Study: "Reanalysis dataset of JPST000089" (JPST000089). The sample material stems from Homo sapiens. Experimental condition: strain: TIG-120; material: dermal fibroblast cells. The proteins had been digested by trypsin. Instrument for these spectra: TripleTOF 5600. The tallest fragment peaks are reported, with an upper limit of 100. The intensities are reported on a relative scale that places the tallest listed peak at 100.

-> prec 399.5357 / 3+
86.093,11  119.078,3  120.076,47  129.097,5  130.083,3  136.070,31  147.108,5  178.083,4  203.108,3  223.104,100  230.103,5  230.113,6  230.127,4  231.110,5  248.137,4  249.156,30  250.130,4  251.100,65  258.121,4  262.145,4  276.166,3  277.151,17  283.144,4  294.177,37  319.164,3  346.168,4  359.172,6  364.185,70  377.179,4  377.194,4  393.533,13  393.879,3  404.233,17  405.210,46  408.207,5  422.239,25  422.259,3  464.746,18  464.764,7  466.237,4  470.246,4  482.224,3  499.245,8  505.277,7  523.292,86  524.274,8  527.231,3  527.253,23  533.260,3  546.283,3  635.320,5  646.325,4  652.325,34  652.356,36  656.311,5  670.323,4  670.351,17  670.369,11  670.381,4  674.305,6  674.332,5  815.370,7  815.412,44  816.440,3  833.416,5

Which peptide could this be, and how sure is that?
SYLYFTQFK (very strong)

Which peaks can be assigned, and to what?
* 147.108 = y(1)
* 294.177 = y(2)
* 422.239 = y(3)
* 523.292 = y(4)
* 262.145 = y(4)(2+)
* 670.351 = y(5)
* 833.416 = y(6)
* 251.100 = b(2)
* 364.185 = b(3)
* 527.253 = b(4)
* 674.305 = b(5)
* 130.083 = y(1)-NH3
* 276.166 = y(2)-H2O
* 277.151 = y(2)-NH3
* 404.233 = y(3)-H2O
* 405.210 = y(3)-NH3
* 203.108 = y(3)-NH3(2+)
* 505.277 = y(4)-H2O
* 652.356 = y(5)-H2O
* 815.412 = y(6)-H2O
* 408.207 = y(6)-H2O(2+)
* 464.746 = y(7)-H2O(2+)
* 546.283 = y(8)-H2O(2+)
* 346.168 = b(3)-H2O
* 656.311 = b(5)-H2O
* 223.104 = a(2)
* 499.245 = a(4)
* 646.325 = a(5)
* 393.533 = prec-H2O(3+)
* 230.113 = internal-TQ
* 359.172 = internal-FTQ-H2O
* 377.179 = internal-FTQ
* 86.093 = imm L/I

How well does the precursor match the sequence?
Error in ppm: -5.1 (calculated m/z 399.5377).

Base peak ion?
The peak at m/z 223.104 is a(2): the first 2 residues (SY), charge 1+, minus CO.

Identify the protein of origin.
Myeloid-derived growth factor (MYDGF, Q969H8), residues 101 to 109.